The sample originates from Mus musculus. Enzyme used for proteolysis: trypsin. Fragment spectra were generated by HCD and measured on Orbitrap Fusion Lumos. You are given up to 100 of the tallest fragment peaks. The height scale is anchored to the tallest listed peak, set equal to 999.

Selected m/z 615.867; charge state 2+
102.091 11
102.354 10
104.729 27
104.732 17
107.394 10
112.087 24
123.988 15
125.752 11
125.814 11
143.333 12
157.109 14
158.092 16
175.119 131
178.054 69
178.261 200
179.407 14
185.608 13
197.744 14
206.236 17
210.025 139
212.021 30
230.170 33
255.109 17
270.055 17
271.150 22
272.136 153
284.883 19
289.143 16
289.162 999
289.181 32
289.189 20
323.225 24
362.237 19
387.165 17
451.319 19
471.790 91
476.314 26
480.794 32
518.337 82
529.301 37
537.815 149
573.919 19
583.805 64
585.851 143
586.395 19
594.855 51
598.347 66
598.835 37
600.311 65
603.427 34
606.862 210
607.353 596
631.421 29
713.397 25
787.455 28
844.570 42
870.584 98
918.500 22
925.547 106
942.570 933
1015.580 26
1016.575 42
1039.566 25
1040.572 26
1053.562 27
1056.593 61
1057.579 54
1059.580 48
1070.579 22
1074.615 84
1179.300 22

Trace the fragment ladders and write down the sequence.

The 2+ precursor ion, m/z 615.867, has neutral mass 1229.719 Da.

Take water plus a proton (19.018) as the start and read the y series from the C-terminus:
y1 175.119: +156.101 = R
y2 289.162: +114.043 = N
y ion 600.311: +311.149 = an unread stretch
y ion 713.397: +113.086 = L/I
The whole peptide (MH+) lies 517.33 above the last y ion, matching a mass that would fit G + R, or N + V, after taking off the terminal +304.21

b ladder, starting at 1.007 for a proton, read from the N-terminus:
b1 362.237: +361.230 = G with the terminal +304.21
b2 518.337: +156.100 = R
b3 631.421: +113.084 = L/I
b ion 942.570: +311.149 = an unread stretch
From the last b ion to the whole peptide (MH+, less water): 270.15 = a mass that would fit N + R

So far the sequence reads [TMTpro]-GRL<gap 311.149>NR, with masses in place of the unread parts. L stands for leucine or isoleucine, which have the same mass.

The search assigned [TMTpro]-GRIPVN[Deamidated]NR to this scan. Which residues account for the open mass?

311.149 Da is PVN[Deamidated], whose residues add up to 311.148.
Its calculated mass is 1229.717 Da, and the precursor gives 1229.719.

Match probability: 0.95
Explained peaks:
112.087 imm. R-NH3
157.109 y1-H2O
158.092 y1-NH3
175.119 y1
271.150 y2-H2O
272.136 y2-NH3
289.162 y2
362.237 b1
387.165 y3-NH3
471.790 b6^2
518.337 b2
600.311 y5
603.427 a3
606.862 precursor-H2O^2
607.353 precursor-NH3^2
631.421 b3
713.397 y6
925.547 b6-NH3
942.570 b6